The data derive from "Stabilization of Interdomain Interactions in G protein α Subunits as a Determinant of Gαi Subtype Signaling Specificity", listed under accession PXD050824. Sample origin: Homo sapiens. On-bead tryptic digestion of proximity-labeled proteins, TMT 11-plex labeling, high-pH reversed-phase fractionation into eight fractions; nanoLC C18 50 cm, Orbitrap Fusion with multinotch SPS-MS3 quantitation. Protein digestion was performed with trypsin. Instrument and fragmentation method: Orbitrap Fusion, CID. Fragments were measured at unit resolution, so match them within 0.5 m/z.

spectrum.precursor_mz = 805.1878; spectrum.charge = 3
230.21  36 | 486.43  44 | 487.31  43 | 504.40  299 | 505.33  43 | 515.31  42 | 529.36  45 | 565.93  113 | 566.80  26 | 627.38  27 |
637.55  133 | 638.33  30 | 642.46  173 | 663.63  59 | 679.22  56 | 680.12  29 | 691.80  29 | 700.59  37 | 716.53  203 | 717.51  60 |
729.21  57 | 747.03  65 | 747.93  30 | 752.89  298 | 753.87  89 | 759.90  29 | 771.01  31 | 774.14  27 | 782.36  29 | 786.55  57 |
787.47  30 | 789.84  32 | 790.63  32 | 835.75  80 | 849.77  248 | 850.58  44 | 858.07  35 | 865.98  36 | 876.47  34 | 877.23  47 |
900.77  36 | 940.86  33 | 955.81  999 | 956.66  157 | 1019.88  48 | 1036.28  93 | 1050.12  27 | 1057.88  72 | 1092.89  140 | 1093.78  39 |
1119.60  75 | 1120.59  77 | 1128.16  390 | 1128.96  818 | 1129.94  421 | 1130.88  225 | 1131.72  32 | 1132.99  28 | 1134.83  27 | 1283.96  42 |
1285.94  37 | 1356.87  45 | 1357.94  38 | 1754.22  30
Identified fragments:
504.40,y2
716.53,y4
565.93,y6++
1356.87,y8
679.22,y8++
1036.28,y10++
700.59,b2
1057.88,b3
1283.96,b5
642.46,b5++
849.77,b7++
955.81,b9++
637.55,b9+++
1019.88,b10++
486.43,y2-H2O
505.33,y2 M+1
717.51,y4 M+1
1357.94,y8 M+1
Proposed peptide: (tmt)-IK(tmt)K(tmt)PEGK(tmt)PDQK(tmt)
Confidence: very strong, 99%
Modified residues: a TMT 6/10/11-plex tag on the N-terminus, a TMT 6/10/11-plex tag on K2, a TMT 6/10/11-plex tag on K3, a TMT 6/10/11-plex tag on K7 and a TMT 6/10/11-plex tag on K11; Precursor error: -1.1 ppm; Intensity explained: 40%; Bond coverage: 7 of 10; Observed mass: 2412.542 Da; Order not fixed by the main ion series: P4-E5, G6-K7, P8-D9